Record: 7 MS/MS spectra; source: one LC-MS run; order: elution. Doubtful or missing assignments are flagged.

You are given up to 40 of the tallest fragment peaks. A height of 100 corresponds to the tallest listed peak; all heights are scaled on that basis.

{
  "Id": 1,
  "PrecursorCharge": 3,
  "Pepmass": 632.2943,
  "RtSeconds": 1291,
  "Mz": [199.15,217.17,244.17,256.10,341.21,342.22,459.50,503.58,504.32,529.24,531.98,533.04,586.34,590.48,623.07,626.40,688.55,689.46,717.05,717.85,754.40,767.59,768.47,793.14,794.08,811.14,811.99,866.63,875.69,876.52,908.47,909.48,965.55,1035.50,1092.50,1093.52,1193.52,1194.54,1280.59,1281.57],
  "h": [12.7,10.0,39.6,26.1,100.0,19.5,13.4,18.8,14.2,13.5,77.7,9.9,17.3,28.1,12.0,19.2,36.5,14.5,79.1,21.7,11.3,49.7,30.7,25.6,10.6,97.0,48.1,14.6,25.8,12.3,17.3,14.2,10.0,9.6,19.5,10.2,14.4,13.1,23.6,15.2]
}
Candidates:
* GSESTGPVTCRDEYAPPK isolated at M+1: 0.90
Observed mass: 1893.861 Da (M+1 peak)
Assignments: 244.17 (y2), 256.10 (b3-H2O), 341.21 (y3), 459.50 (y12(3+)), 529.24 (b11-H2O(2+)), 590.48 (y10(2+)), 688.55 (y12(2+)), 717.05 (y13(2+)), 767.59 (y14(2+)), 811.14 (y15(2+)), 866.63 (y16-H2O(2+)), 875.69 (y16(2+))

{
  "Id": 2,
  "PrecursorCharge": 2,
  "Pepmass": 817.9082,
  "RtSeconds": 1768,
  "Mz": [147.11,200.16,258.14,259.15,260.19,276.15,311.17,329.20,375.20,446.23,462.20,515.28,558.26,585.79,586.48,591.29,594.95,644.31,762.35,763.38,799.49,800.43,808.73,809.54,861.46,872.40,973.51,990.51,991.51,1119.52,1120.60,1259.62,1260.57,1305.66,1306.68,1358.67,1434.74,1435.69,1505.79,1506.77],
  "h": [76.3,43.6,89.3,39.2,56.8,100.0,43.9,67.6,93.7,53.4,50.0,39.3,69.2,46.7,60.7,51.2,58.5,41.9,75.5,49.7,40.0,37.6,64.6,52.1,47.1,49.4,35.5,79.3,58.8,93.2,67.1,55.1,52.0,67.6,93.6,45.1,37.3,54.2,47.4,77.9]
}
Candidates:
* KAEWEEVTNTAVEK isolated at M+1: 0.99
Theoretical neutral mass: 1632.7995 Da | Bonds covered: 12 of 13 | Observed mass: 1633.802 Da (M+1 peak)
Assignments: 147.11 (y1), 200.16 (b2), 276.15 (y2), 311.17 (b3-H2O), 329.20 (b3), 375.20 (y3), 446.23 (y4), 515.28 (b4), 594.95 (b10(2+)), 644.31 (b5), 762.35 (y7), 808.73 (parent-H2O(2+)), 861.46 (y8), 872.40 (b7), 973.51 (b8), 990.51 (y9), 991.51 (y9 isotope), 1119.52 (y10), 1120.60 (y10 isotope), 1259.62 (b11), 1260.57 (b11 isotope), 1305.66 (y11), 1358.67 (b12), 1434.74 (y12), 1505.79 (y13)

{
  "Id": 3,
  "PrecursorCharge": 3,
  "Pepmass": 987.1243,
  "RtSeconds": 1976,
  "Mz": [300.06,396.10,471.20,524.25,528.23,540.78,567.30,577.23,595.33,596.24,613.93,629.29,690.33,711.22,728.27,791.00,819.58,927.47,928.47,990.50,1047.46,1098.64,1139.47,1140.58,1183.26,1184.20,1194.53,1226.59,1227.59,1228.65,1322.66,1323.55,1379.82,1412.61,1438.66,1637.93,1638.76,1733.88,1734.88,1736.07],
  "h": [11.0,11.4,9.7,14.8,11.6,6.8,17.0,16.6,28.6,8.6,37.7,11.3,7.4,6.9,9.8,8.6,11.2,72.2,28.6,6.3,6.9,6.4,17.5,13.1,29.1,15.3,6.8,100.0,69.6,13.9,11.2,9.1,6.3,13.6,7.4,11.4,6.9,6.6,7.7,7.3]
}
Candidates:
* GPP[+15.9949]GAAGAP[+15.9949]GPQGFQGPAGEP[+15.9949]GEP[+15.9949]GQTGPAGAR: 0.35
* another sequence or form: 0.65
Observed mass: 2958.351 Da
Assignments: 396.10 (b5), 471.20 (y5), 524.25 (b7), 528.23 (y6), 567.30 (a8), 577.23 (b8-H2O), 595.33 (b8), 596.24 (b8 isotope), 613.93 (y13(2+)), 629.29 (y7), 791.00 (y17(2+)), 819.58 (y18(2+)), 927.47 (y10), 928.47 (y10 isotope), 990.50 (b12), 1047.46 (b13), 1183.26 (y25(2+)), 1194.53 (b14), 1226.59 (y13), 1227.59 (y13 isotope), 1322.66 (b15), 1323.55 (b15 isotope), 1379.82 (b16), 1412.61 (y15), 1637.93 (y18), 1638.76 (y18 isotope), 1733.88 (b20), 1734.88 (b20 isotope)

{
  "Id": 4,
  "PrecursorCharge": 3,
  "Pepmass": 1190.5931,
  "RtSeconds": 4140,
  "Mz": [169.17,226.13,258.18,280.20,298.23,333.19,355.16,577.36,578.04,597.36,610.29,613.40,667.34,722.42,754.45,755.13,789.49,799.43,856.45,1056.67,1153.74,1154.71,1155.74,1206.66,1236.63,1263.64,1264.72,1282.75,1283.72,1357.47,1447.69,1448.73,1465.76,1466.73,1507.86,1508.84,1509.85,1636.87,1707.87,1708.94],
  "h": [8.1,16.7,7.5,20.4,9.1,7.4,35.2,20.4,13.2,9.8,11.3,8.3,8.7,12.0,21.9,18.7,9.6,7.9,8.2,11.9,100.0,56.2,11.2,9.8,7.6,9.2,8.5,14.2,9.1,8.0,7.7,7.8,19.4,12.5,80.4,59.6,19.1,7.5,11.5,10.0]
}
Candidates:
* VSAVNAAGEGPPGETQPVTVAEPQEPPAVELDVSVK isolated at M+1: 0.45
* VSAVNAAGEGPPGETQ[+0.9840]PVTVAEPQEPPAVELDVSVK: 0.30
* another sequence or form: 0.25
Observed mass: 3568.757 Da (M+1 peak)
Assignments (top candidate): 169.17 (b2-H2O), 258.18 (b3), 333.19 (y3), 577.36 (y11(2+)), 613.40 (b7), 754.45 (y14(2+)), 789.49 (y7), 799.43 (b9), 856.45 (b10), 1056.67 (y10), 1153.74 (y11), 1154.71 (y11 isotope), 1236.63 (b14), 1282.75 (y12), 1283.72 (y12 isotope), 1357.47 (y26(2+)), 1447.69 (b16-H2O), 1448.73 (b16-NH3), 1465.76 (b16), 1466.73 (b16 isotope), 1507.86 (y14), 1508.84 (y14 isotope), 1636.87 (y15), 1707.87 (y16), 1708.94 (y16 isotope)

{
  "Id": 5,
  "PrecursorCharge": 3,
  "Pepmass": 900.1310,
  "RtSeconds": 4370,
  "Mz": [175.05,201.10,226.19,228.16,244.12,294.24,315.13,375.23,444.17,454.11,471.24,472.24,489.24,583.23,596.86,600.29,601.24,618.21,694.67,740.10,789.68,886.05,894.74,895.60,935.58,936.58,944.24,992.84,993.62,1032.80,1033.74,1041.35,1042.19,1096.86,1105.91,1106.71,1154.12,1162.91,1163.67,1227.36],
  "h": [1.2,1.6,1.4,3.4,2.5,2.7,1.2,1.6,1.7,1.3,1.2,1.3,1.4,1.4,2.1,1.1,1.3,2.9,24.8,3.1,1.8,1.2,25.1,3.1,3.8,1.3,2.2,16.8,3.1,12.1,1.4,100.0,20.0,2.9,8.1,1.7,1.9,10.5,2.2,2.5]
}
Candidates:
* SSAENEPPVPLVSNWRPPQPINNR: 0.90
Theoretical neutral mass: 2697.3623 Da | Bonds covered: 9 of 23 | Observed mass: 2697.371 Da
Assignments: 228.16 (b3-H2O), 596.86 (y15(3+)), 618.21 (b6), 694.67 (y18(3+)), 740.10 (y12(2+)), 894.74 (y15(2+)), 935.58 (y8), 936.58 (y8 isotope), 944.24 (y16(2+)), 992.84 (y17(2+)), 1041.35 (y18(2+)), 1105.91 (y19(2+)), 1162.91 (y20(2+)), 1227.36 (y21(2+))

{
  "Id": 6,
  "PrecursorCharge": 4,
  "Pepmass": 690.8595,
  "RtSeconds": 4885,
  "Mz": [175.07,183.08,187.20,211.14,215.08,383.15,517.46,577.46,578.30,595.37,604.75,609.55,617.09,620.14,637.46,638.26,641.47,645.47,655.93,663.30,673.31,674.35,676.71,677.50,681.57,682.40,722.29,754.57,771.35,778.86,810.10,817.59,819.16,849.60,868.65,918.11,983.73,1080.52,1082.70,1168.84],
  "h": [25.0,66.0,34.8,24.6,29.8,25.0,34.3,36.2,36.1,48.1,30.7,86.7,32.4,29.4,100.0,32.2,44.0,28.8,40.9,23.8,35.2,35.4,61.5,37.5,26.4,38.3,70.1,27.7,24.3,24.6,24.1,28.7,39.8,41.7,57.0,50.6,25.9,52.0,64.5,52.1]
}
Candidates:
* LTPIGDPTMVVEWLHDGKPLEAAN[+0.9840]R: 0.90
Theoretical neutral mass: 2759.3953 Da | Bonds covered: 11 of 24 | Observed mass: 2759.409 Da
Assignments: 175.07 (y1), 187.20 (a2), 215.08 (b2), 674.35 (y6), 722.29 (y19(3+)), 754.57 (y13(2+)), 771.35 (y7), 810.10 (y14-H2O(2+)), 819.16 (y14(2+)), 849.60 (y23(3+)), 868.65 (y15(2+)), 918.11 (y16(2+)), 983.73 (y17(2+)), 1082.70 (y19(2+)), 1168.84 (y21(2+))

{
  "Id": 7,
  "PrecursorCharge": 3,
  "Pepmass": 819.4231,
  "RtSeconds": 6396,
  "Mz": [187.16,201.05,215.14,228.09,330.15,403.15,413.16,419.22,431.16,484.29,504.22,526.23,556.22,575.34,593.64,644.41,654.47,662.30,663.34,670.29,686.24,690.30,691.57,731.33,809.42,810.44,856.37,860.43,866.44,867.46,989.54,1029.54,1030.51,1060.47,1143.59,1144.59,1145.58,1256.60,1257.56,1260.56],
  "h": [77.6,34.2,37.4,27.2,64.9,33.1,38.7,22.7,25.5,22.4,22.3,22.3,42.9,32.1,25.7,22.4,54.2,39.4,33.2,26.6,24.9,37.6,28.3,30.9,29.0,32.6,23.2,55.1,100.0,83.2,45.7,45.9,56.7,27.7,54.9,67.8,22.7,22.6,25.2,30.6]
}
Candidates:
* TIDIGVVTAEEALNYGFSGVMLR isolated at M+1: 0.90
Theoretical neutral mass: 2454.2465 Da | Bonds covered: 10 of 22 | Observed mass: 2455.247 Da (M+1 peak)
Assignments: 187.16 (a2), 215.14 (b2), 330.15 (b3), 419.22 (y3), 575.34 (y5), 644.41 (y6-H2O), 662.30 (y6), 809.42 (y7), 866.44 (y8), 1029.54 (y9), 1143.59 (y10), 1256.60 (y11)

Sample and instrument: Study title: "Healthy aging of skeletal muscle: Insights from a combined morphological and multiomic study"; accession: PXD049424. The sample derives from Homo sapiens. The peptides come from proteins digested with trypsin. Acquired on Orbitrap Fusion Lumos with HCD. Low-resolution MS/MS; allow 0.5 m/z on fragment masses.